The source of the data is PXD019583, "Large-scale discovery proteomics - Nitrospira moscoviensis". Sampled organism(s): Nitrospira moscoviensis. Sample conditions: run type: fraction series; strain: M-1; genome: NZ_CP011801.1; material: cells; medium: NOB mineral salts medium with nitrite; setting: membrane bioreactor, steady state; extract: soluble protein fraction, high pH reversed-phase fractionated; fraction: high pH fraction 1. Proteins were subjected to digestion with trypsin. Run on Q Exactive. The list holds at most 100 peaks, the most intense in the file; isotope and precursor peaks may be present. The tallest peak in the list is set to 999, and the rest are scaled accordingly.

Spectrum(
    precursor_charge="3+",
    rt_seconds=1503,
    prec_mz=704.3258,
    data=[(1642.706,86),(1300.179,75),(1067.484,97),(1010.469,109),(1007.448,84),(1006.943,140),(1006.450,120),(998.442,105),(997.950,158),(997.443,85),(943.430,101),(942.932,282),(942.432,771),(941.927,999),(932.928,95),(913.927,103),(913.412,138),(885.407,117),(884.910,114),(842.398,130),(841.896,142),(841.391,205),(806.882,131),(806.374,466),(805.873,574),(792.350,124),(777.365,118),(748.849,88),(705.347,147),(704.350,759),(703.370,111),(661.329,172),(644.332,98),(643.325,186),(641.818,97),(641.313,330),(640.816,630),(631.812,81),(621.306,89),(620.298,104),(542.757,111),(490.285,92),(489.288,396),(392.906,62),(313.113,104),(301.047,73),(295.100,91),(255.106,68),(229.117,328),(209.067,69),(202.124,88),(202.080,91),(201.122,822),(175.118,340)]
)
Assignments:
175.118	y(1)
201.122	a(2)
202.080	internal GGS
202.124	a(2) iso1
229.117	b(2)
489.288	y(4)
542.757	y(11)^2
631.812	y(13)-H2O^2
640.816	y(13)^2
641.313	y(13)^2 iso1
641.818	y(13)^2 iso2
643.325	y(6)-H2O
644.332	y(6)-H2O iso1
661.329	y(6)
748.849	y(15)^2
777.365	y(16)^2
805.873	y(17)^2
806.374	y(17)^2 iso1
806.882	y(17)^2 iso2
841.391	y(18)^2
841.896	y(18)^2 iso1
842.398	y(18)^2 iso2
884.910	y(19)^2
885.407	y(19)^2 iso1
913.412	y(20)^2
932.928	y(21)-H2O^2
941.927	y(21)^2
942.432	y(21)^2 iso1
942.932	y(21)^2 iso2
943.430	y(21)^2 iso3
997.443	y(22)-H2O^2
997.950	y(22)-H2O^2 iso1
1006.450	y(22)^2
1010.469	y(10)-NH3
1067.484	y(11)-NH3
Assignment: VEGGSAGGSEPVGGPPDGDGTRR (0.99)
Formula: C84H135N29O35
Matched intensity: 78%
Bonds covered: 13 of 22